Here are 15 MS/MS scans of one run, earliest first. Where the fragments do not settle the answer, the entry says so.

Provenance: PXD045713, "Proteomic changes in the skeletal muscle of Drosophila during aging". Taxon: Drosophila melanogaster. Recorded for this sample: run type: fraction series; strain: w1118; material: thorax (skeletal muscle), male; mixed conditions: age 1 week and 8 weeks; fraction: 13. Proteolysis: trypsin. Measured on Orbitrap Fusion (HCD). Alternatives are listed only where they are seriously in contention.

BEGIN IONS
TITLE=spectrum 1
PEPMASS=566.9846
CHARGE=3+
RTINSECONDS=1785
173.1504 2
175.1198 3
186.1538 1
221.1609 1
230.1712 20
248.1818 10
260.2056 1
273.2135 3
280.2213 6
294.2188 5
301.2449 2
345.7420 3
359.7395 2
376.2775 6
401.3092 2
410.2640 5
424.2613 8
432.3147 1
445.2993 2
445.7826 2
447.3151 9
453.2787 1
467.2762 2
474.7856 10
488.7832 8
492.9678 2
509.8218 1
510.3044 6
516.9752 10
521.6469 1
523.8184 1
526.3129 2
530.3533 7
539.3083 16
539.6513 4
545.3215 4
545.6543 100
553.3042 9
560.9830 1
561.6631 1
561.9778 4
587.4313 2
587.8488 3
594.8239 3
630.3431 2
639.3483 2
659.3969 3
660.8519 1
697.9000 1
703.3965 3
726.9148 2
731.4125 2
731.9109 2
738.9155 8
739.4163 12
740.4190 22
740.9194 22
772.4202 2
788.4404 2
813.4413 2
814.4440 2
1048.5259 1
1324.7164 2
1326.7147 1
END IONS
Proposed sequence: (tmt)-K(tmt)MEEEM(ox)AK(tmt) [90%]
Explained intensity: 47%; Cleavages seen: 7 of 7; Stretches of unproven order: none
Fragment annotation: 545.6543 [parent-64^3], 230.1712 [tag ion], 553.3042 [b5^2], 447.3151 [y2], 488.7832 [b4^2], 424.2613 [b3^2], 530.3533 [y3-64], 376.2775 [y1], 294.2188 [b1^2], 659.3969 [y4-64], 359.7395 [b2^2], 788.4404 [y5-64], 587.4313 [b1], 1048.5259 [y7-64], 560.9830 [parent-18^3]

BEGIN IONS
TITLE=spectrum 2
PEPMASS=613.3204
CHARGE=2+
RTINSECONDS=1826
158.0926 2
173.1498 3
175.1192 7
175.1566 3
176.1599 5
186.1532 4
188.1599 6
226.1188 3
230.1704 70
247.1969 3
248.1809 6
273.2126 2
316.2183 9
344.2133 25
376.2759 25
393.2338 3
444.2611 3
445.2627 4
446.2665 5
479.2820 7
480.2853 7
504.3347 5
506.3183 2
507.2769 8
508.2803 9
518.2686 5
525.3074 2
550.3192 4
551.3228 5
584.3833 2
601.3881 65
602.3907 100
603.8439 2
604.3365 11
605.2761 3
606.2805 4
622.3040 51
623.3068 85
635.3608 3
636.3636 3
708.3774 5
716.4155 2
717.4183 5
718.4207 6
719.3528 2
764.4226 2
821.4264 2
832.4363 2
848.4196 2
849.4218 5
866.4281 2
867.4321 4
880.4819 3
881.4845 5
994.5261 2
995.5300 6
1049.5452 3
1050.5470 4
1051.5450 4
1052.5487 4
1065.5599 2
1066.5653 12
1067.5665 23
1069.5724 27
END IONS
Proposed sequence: unidentified

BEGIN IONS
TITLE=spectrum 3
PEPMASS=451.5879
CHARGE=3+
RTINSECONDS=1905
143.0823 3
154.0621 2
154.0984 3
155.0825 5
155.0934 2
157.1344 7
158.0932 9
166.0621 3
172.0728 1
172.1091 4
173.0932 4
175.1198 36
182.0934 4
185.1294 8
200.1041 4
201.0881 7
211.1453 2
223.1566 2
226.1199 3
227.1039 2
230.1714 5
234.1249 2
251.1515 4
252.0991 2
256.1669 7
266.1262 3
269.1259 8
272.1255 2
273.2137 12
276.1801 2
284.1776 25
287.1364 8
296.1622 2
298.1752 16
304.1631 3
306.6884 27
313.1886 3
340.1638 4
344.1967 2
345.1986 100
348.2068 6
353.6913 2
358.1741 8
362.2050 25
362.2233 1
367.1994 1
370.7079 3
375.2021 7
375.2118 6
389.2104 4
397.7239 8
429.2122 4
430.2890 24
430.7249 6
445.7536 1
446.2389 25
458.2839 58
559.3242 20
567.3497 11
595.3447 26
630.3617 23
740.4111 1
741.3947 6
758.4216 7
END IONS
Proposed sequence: (tmt)-DIHQALAAER [99%]
Explained intensity: 79%; Cleavages seen: 9 of 9; Stretches of unproven order: none
Fragment annotation: 345.1986 [b1], 458.2839 [b2], 175.1198 [y1], 595.3447 [b3], 446.2389 [y4], 362.2050 [b4^2], 430.2890 [a2], 630.3617 [y6], 559.3242 [y5], 298.1752 [b3^2], 567.3497 [a3], 158.0932 [y1-17], 185.1294 [internal AL], 287.1364 [y2-17], 397.7239 [b5^2], 358.1741 [y3-17], 375.2021 [y3], 758.4216 [y7], 256.1669 [internal ALA], 201.0881 [internal AE], 157.1344 [internal AL-28], 741.3947 [y7-17], 230.1714 [tag ion], 251.1515 [internal IH], 200.1041 [internal QA], 429.2122 [y4-17], 389.2104 [b5-17^2], 172.1091 [internal QA-28], 173.0932 [internal AE-28], 304.1631 [y2], 143.0823 [internal AA], 370.7079 [y7-18^2], 266.1262 [internal HQ], 313.1886 [internal QAL], 353.6913 [b4-17^2], 223.1566 [internal IH-28], 272.1255 [internal AAE], 740.4111 [y7-18], 445.7536 [b6-17^2]

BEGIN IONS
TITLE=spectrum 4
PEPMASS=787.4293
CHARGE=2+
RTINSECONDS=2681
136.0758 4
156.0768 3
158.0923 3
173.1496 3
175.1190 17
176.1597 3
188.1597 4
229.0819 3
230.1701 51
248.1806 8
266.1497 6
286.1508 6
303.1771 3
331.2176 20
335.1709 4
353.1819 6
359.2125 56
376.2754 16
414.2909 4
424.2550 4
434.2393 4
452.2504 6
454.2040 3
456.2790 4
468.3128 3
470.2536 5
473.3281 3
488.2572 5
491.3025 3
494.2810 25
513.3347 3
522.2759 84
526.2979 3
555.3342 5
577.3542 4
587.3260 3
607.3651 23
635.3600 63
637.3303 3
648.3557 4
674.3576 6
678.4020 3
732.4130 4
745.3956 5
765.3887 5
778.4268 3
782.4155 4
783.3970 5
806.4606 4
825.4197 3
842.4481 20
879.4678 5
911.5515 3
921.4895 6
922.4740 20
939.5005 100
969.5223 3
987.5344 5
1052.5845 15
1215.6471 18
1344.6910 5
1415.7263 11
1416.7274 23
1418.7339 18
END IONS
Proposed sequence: (tmt)-EYLPPASVGQQR [99%]
Explained intensity: 77%; Cleavages seen: 10 of 11; Stretches of unproven order: G9-Q10
Fragment annotation: 939.5005 [y9], 522.2759 [b2], 635.3600 [b3], 359.2125 [b1], 230.1701 [tag ion], 494.2810 [a2], 607.3651 [a3], 922.4740 [y9-17], 331.2176 [a1], 842.4481 [y8], 1215.6471 [y11], 175.1190 [y1], 1052.5845 [y10], 921.4895 [y9-18], 266.1497 [internal PPA], 286.1508 [y2-17], 674.3576 [y6], 452.2504 [internal PPASV], 353.1819 [internal PPAS], 470.2536 [y9^2], 987.5344 [b7], 488.2572 [y4], 745.3956 [y7], 136.0758 [imm Y], 732.4130 [b4], 825.4197 [y8-17], 158.0923 [y1-17], 778.4268 [parent-18^2], 587.3260 [y5], 969.5223 [b7-18], 303.1771 [y2]

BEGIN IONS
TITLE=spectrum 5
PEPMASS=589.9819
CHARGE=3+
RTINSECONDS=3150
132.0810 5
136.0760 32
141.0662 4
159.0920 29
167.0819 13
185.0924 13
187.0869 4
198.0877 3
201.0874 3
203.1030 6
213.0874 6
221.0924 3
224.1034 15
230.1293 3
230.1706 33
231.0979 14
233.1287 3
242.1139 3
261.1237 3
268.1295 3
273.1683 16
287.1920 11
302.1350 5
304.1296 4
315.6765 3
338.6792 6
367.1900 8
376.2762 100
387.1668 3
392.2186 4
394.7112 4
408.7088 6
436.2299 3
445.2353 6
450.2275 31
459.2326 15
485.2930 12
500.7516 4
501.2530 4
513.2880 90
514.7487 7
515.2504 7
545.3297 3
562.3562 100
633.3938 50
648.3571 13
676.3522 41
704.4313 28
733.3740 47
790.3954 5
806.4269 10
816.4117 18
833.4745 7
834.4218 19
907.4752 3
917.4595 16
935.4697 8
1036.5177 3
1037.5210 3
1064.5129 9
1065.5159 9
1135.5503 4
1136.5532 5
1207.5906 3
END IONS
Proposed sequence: (tmt)-GPEYGTTEAAWK(tmt) [99%]
Explained intensity: 81%; Cleavages seen: 10 of 11; Stretches of unproven order: P2-E3
Fragment annotation: 376.2762 [y1], 562.3562 [y2], 513.2880 [b3], 633.3938 [y3], 733.3740 [b5], 676.3522 [b4], 230.1706 [tag ion], 136.0760 [imm Y], 159.0920 [imm W], 704.4313 [y4], 834.4218 [b6], 816.4117 [b6-18], 273.1683 [y2-17^2], 917.4595 [b7-18], 231.0979 [internal TE], 185.0924 [internal TT-18], 648.3571 [a4], 485.2930 [a3], 287.1920 [b1], 806.4269 [a6], 1065.5159 [b8 13C], 1064.5129 [b8], 935.4697 [b7], 833.4745 [y5], 203.1030 [internal TT], 213.0874 [internal TE-18], 1136.5532 [b9 13C], 302.1350 [internal TEA], 1135.5503 [b9], 1037.5210 [a8 13C], 1036.5177 [a8], 545.3297 [y2-17], 907.4752 [a7], 201.0874 [internal EA], 221.0924 [internal YG]

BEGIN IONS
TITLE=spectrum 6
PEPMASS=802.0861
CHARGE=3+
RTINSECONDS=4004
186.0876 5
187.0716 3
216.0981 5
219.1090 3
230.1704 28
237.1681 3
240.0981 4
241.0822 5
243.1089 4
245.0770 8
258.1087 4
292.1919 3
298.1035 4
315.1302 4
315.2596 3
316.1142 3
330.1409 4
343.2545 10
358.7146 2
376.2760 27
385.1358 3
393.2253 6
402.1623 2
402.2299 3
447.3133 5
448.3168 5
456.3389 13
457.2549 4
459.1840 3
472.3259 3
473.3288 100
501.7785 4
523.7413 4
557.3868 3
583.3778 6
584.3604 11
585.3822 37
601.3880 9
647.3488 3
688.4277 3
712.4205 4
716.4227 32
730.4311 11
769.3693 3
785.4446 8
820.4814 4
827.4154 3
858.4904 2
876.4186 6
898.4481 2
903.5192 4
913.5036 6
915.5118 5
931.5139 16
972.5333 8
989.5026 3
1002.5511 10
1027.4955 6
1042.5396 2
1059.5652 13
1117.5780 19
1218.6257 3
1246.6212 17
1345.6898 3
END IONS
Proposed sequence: (tmt)-LIEMSQADEVSGGQEQPK(tmt) [99%]
Explained intensity: 85%; Cleavages seen: 16 of 17; Stretches of unproven order: S5-Q6
Fragment annotation: 473.3288 [y2], 585.3822 [b3], 716.4227 [b4], 230.1704 [tag ion], 376.2760 [y1], 1117.5780 [b8], 1246.6212 [b9], 931.5139 [b6], 456.3389 [b2], 1059.5652 [y8], 730.4311 [y4], 584.3604 [y3-17], 1002.5511 [b7], 343.2545 [b1], 601.3880 [y3], 785.4446 [b5-18], 972.5333 [y7], 245.0770 [internal DE], 913.5036 [b6-18], 583.3778 [y3-18], 186.0876 [internal GQ], 915.5118 [y6], 216.0981 [internal SQ], 315.1302 [internal QAD], 330.1409 [internal SGGQ], 903.5192 [a6], 298.1035 [internal ADE-18], 258.1087 [internal QE], 712.4205 [y4-18], 243.1089 [internal GGQ], 240.0981 [internal QE-18], 1345.6898 [b10], 1218.6257 [a9], 688.4277 [a4], 315.2596 [a1], 316.1142 [internal ADE], 187.0716 [internal AD], 237.1681 [y2^2], 557.3868 [a3], 402.1623 [internal SQAD], 1042.5396 [y8-17], 858.4904 [y5]

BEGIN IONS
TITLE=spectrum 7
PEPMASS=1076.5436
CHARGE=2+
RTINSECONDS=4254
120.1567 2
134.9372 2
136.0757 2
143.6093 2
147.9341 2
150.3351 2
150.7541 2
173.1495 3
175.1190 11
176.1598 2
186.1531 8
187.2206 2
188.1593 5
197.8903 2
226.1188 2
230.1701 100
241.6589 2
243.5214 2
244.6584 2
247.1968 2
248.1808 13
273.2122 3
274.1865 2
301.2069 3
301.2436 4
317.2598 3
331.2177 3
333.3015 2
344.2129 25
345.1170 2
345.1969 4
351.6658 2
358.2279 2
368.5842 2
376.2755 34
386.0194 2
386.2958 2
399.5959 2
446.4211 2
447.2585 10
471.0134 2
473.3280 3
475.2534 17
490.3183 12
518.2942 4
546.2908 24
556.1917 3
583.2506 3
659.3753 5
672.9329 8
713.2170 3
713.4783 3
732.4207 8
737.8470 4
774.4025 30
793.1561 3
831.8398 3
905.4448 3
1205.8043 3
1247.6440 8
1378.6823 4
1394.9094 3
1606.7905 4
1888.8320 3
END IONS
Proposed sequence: (tmt)-NMALDMGSELENQNK(tmt) [99%]
Explained intensity: 65%; Cleavages seen: 9 of 14; Stretches of unproven order: G7-E11, N12-Q13
Fragment annotation: 230.1701 [tag ion], 376.2755 [y1], 774.4025 [b5], 344.2129 [b1], 546.2908 [b3], 475.2534 [b2], 490.3183 [y2], 447.2585 [a2], 1247.6440 [y9], 732.4207 [y4], 659.3753 [b4], 1378.6823 [y10], 518.2942 [a3], 1606.7905 [y12], 905.4448 [b6]

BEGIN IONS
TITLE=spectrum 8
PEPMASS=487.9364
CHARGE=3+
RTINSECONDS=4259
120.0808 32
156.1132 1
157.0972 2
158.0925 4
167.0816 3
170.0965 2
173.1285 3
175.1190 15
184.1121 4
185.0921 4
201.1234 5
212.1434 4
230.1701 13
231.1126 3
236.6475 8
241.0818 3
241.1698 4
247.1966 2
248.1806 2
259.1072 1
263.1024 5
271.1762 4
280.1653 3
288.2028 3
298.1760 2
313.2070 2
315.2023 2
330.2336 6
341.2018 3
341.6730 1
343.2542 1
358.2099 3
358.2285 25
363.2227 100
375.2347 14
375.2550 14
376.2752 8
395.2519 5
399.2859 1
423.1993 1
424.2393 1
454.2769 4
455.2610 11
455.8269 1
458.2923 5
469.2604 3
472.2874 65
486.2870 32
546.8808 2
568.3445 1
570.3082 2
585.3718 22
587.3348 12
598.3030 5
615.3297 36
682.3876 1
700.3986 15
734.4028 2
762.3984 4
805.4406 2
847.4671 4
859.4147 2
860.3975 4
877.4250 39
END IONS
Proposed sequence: (tmt)-QQEFDLPSLR [99%]
Explained intensity: 71%; Cleavages seen: 9 of 9; Stretches of unproven order: none
Fragment annotation: 472.2874 [y4], 877.4250 [b5], 615.3297 [b3], 120.0808 [imm F], 486.2870 [b2], 358.2285 [b1], 585.3718 [y5], 700.3986 [y6], 175.1190 [y1], 375.2347 [y3], 230.1701 [tag ion], 587.3348 [a3], 455.2610 [y4-17], 236.6475 [y4^2], 330.2336 [a1], 263.1024 [internal FD], 458.2923 [a2], 598.3030 [b3-17], 201.1234 [internal SL], 271.1762 [y2-17], 185.0921 [internal PS], 847.4671 [y7], 860.3975 [b5-17], 158.0925 [y1-17], 454.2769 [y4-18], 762.3984 [b4], 288.2028 [y2], 469.2604 [b2-17], 280.1653 [internal LPS-18], 173.1285 [internal SL-28], 358.2099 [y3-17], 167.0816 [internal PS-18], 298.1760 [internal LPS], 859.4147 [b5-18], 734.4028 [a4], 157.0972 [internal PS-28], 682.3876 [y6-18], 424.2393 [y7^2], 568.3445 [y5-17]

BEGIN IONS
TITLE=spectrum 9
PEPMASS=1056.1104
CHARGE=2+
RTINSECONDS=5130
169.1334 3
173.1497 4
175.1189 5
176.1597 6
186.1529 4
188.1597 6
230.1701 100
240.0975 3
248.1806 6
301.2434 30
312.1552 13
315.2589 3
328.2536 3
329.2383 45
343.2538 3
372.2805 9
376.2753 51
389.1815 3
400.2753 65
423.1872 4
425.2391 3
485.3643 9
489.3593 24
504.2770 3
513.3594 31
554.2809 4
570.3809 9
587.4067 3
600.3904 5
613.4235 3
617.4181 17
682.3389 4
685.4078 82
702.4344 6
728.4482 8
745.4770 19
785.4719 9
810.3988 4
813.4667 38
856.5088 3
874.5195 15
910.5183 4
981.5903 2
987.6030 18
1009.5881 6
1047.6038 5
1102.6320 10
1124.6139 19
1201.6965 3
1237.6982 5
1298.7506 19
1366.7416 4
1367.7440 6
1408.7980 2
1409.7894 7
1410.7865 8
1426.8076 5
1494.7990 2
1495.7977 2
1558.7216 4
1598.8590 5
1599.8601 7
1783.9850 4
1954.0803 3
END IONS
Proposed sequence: (tmt)-VAIGDQPVDIEQQIK(tmt) [99%]
Explained intensity: 90%; Cleavages seen: 14 of 14; Stretches of unproven order: none
Fragment annotation: 230.1701 [tag ion], 685.4078 [b5], 400.2753 [b2], 376.2753 [y1], 329.2383 [b1], 813.4667 [b6], 513.3594 [b3], 301.2434 [a1], 489.3593 [y2], 1298.7506 [y9], 745.4770 [y4], 1124.6139 [b9], 987.6030 [y6], 617.4181 [y3], 874.5195 [y5], 312.1552 [internal PVD], 1102.6320 [y7], 570.3809 [b4], 785.4719 [a6], 485.3643 [a3], 372.2805 [a2], 1410.7865 [y10-17 13C], 728.4482 [y4-17], 1599.8601 [y12 13C], 1409.7894 [y10-17], 1009.5881 [b8], 1367.7440 [b11 13C], 1237.6982 [b10], 1047.6038 [parent-17^2], 1426.8076 [y10], 1598.8590 [y12], 600.3904 [y3-17], 554.2809 [internal PVDIE], 682.3389 [internal PVDIEQ], 910.5183 [b7], 1366.7416 [b11], 425.2391 [internal PVDI], 1201.6965 [y8], 856.5088 [y5-18], 1495.7977 [b12 13C], 981.5903 [a8], 1408.7980 [y10-18], 1494.7990 [b12]

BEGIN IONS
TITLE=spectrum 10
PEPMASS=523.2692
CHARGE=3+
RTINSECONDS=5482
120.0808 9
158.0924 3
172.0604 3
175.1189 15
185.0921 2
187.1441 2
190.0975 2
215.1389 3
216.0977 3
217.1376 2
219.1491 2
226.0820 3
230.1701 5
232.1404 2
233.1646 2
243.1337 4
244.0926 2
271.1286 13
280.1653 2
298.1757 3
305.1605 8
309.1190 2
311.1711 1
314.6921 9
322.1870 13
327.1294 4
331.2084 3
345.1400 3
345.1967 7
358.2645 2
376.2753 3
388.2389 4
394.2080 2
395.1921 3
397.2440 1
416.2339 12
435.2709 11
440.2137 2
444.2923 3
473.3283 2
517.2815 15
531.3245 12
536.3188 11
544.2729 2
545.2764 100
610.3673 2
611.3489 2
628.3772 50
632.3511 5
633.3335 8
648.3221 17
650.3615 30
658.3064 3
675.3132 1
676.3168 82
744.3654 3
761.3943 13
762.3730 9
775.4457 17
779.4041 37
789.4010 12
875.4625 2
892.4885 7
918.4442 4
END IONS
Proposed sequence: (tmt)-DAEMIENTLFR [99%]
Explained intensity: 75%; Cleavages seen: 10 of 10; Stretches of unproven order: none
Fragment annotation: 545.2764 [b3], 676.3168 [b4], 779.4041 [y6], 650.3615 [y5], 648.3221 [a4], 175.1189 [y1], 517.2815 [a3], 322.1870 [y2], 761.3943 [y6-18], 789.4010 [b5], 416.2339 [b2], 536.3188 [y4], 435.2709 [y3], 120.0808 [imm F], 762.3730 [y6-17], 633.3335 [y5-17], 305.1605 [y2-17], 892.4885 [y7], 345.1967 [b1], 230.1701 [tag ion], 632.3511 [y5-18], 388.2389 [a2], 918.4442 [b6], 327.1294 [internal ENT-18], 243.1337 [internal IE], 216.0977 [internal NT], 345.1400 [internal ENT], 158.0924 [y1-17], 215.1389 [internal TL], 658.3064 [b4-18], 226.0820 [internal EN-18], 875.4625 [y7-17], 244.0926 [internal EN], 187.1441 [internal TL-28]

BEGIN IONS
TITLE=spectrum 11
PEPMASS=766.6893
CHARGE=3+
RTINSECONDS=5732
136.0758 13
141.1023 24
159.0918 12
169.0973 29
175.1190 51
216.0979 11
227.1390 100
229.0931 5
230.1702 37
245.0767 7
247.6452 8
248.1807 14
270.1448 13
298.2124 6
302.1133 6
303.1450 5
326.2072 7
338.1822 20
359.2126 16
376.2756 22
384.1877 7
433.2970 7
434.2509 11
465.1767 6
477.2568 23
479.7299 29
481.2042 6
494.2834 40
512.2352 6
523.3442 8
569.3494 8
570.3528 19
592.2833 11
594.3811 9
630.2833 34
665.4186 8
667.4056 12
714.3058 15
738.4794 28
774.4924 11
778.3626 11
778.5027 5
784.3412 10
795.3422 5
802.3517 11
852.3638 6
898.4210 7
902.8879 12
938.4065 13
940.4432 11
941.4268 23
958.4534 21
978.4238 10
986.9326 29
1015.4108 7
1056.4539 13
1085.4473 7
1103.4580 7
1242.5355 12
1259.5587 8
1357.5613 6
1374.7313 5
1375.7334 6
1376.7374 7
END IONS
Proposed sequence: (ac)-ALVPATNNTDWDYWDYRR [99%]
Explained intensity: 64%; Cleavages seen: 10 of 17; Stretches of unproven order: A1-L2, N8-D10, W11-D12, Y13-D15, Y16-R17
Fragment annotation: 227.1390 [b2], 175.1190 [y1], 494.2834 [y3], 630.2833 [y8^2], 169.0973 [internal PA], 986.9326 [y15^2], 479.7299 [y6^2], 141.1023 [internal PA-28], 477.2568 [y3-17], 941.4268 [y6-17], 958.4534 [y6], 136.0758 [imm Y], 1056.4539 [y7-17], 270.1448 [internal PAT], 938.4065 [y14^2], 1242.5355 [y8-17], 902.8879 [y13^2], 159.0918 [imm W], 778.3626 [y5-17], 216.0979 [internal TN], 940.4432 [y6-18], 592.2833 [y4-17], 978.4238 [y15-17^2], 247.6452 [y3^2], 1259.5587 [y8], 384.1877 [internal PATN], 326.2072 [b3], 852.3638 [y12^2], 465.1767 [internal WDY], 1357.5613 [y9-17], 302.1133 [internal DW], 298.2124 [a3], 229.0931 [internal NN], 795.3422 [y11^2]

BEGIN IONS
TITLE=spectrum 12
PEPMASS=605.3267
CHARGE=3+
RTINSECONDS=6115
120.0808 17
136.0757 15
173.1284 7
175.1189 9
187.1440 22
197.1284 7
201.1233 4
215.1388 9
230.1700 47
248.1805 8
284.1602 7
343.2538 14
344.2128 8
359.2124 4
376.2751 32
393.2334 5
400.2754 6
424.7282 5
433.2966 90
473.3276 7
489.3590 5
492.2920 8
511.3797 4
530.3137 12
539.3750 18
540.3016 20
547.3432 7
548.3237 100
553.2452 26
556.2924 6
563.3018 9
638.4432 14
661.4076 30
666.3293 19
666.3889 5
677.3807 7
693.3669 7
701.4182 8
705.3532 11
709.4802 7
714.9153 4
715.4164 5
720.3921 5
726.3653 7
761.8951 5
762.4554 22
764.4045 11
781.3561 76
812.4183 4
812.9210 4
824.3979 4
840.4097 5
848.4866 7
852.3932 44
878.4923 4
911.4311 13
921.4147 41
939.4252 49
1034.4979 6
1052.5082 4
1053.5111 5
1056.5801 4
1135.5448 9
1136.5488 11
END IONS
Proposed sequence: (tmt)-IGNYLM(ox)DTGIDK(tmt) [35%] or (tmt)-IGNYLM(ox)DTIGDK(tmt) [15%] or none of these [50%]
Fragment annotation under the best match: 230.1700 [tag ion], 376.2751 [y1], 661.4076 [y4], 762.4554 [y5], 136.0757 [imm Y], 343.2538 [b1], 1136.5488 [b8-17], 677.3807 [b4], 400.2754 [b2]

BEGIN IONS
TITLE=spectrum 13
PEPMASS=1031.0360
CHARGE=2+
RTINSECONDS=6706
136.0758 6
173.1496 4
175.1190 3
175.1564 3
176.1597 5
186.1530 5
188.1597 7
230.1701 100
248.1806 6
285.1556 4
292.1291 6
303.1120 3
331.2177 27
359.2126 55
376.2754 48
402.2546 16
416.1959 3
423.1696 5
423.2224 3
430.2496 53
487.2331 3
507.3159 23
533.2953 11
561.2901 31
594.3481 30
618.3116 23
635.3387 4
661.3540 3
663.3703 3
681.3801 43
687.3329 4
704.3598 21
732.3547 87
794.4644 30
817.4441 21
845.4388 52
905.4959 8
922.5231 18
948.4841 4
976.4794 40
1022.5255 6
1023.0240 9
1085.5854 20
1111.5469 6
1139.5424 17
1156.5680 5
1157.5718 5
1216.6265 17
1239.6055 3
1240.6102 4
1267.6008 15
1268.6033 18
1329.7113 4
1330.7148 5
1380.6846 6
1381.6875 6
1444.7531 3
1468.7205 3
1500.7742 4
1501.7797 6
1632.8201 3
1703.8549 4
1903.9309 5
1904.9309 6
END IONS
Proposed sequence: (tmt)-EAMGNIMYQLSSMK(tmt) [99%]
Explained intensity: 92%; Cleavages seen: 13 of 13; Stretches of unproven order: none
Fragment annotation: 230.1701 [tag ion], 732.3547 [b5], 359.2126 [b1], 430.2496 [b2], 845.4388 [b6], 376.2754 [y1], 681.3801 [y4], 976.4794 [b7], 561.2901 [b3], 794.4644 [y5], 594.3481 [y3], 331.2177 [a1], 507.3159 [y2], 618.3116 [b4], 817.4441 [a6], 704.3598 [a5], 1085.5854 [y7], 922.5231 [y6], 1268.6033 [b9 13C], 1216.6265 [y8], 1139.5424 [b8], 402.2546 [a2], 1267.6008 [b9], 533.2953 [a3], 1023.0240 [parent-17^2 13C], 905.4959 [y6-17], 1381.6875 [b10 13C], 292.1291 [internal YQ], 1022.5255 [parent-17^2], 136.0758 [imm Y], 1380.6846 [b10], 1111.5469 [a8], 1501.7797 [y11 13C], 423.1696 [internal MYQ], 1330.7148 [y9 13C], 1329.7113 [y9], 1240.6102 [a9 13C], 948.4841 [a7], 285.1556 [internal GNI], 1500.7742 [y11], 1239.6055 [a9], 663.3703 [y4-18], 303.1120 [internal MGN], 416.1959 [internal MGNI]

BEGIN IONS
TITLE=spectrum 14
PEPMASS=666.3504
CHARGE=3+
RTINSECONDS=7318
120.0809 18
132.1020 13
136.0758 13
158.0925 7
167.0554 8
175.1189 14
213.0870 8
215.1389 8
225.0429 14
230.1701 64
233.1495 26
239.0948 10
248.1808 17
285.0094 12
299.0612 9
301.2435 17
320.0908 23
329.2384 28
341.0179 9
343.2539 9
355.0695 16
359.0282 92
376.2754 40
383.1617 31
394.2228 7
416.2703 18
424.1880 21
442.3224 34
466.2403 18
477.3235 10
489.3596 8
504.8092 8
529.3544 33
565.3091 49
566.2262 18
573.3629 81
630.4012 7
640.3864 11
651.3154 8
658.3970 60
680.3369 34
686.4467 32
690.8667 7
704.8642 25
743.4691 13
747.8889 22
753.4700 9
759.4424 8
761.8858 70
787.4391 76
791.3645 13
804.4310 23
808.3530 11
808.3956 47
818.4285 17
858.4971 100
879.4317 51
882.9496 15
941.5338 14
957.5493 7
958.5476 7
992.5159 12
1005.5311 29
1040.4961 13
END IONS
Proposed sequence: (tmt)-VLMIGDM(ox)LAQDVSFGR [99%]
Explained intensity: 45%; Cleavages seen: 13 of 15; Stretches of unproven order: S13-G15
Fragment annotation: 858.4971 [b6], 573.3629 [b3], 230.1701 [tag ion], 879.4317 [y8], 565.3091 [y5], 808.3956 [y7], 442.3224 [b2], 680.3369 [y6], 686.4467 [b4], 1005.5311 [b7], 329.2384 [b1], 320.0908 [internal GDM(ox)], 466.2403 [y4], 120.0809 [imm F], 301.2435 [a1], 175.1189 [y1], 941.5338 [b7-64], 791.3645 [y7-17], 743.4691 [b5], 992.5159 [y9], 158.0925 [y1-17]

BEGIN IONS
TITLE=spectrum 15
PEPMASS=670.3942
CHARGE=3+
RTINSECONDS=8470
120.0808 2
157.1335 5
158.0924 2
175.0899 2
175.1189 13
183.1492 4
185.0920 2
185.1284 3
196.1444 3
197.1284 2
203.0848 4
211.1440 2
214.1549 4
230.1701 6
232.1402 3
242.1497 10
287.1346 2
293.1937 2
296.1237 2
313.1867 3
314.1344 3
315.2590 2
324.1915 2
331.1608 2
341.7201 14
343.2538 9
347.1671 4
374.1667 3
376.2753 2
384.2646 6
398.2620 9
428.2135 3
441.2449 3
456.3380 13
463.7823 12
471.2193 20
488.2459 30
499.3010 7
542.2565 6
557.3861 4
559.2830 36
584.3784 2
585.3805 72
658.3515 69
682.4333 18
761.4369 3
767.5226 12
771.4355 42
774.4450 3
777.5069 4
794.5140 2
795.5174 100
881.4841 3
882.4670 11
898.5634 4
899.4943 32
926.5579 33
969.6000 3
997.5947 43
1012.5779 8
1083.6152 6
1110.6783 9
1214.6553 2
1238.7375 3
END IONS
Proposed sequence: (tmt)-LLEPIMALQIVAPSER [99%]
Explained intensity: 89%; Cleavages seen: 13 of 15; Stretches of unproven order: P13-E15
Fragment annotation: 795.5174 [b5], 585.3805 [b3], 658.3515 [y6], 997.5947 [b7], 771.4355 [y7], 559.2830 [y5], 926.5579 [b6], 899.4943 [y8], 488.2459 [y4], 471.2193 [y4-17], 682.4333 [b4], 175.1189 [y1], 456.3380 [b2], 767.5226 [a5], 882.4670 [y8-17], 242.1497 [internal LQ], 343.2538 [b1], 1110.6783 [b8], 1012.5779 [y9], 542.2565 [y5-17], 230.1701 [tag ion], 1083.6152 [y10], 157.1335 [internal AL-28], 898.5634 [a6], 183.1492 [internal PI-28], 557.3861 [a3], 203.0848 [internal MA], 214.1549 [internal LQ-28], 777.5069 [b5-18], 1238.7375 [b9], 881.4841 [y8-18], 185.1284 [internal AL], 441.2449 [y8-18^2], 313.1867 [internal ALQ], 314.1344 [internal PSE], 374.1667 [y3-17], 969.6000 [a7], 1214.6553 [y11], 315.2590 [a1], 175.0899 [internal MA-28], 211.1440 [internal PI], 296.1237 [internal PSE-18], 158.0924 [y1-17], 185.0920 [internal PS], 287.1346 [y2-17]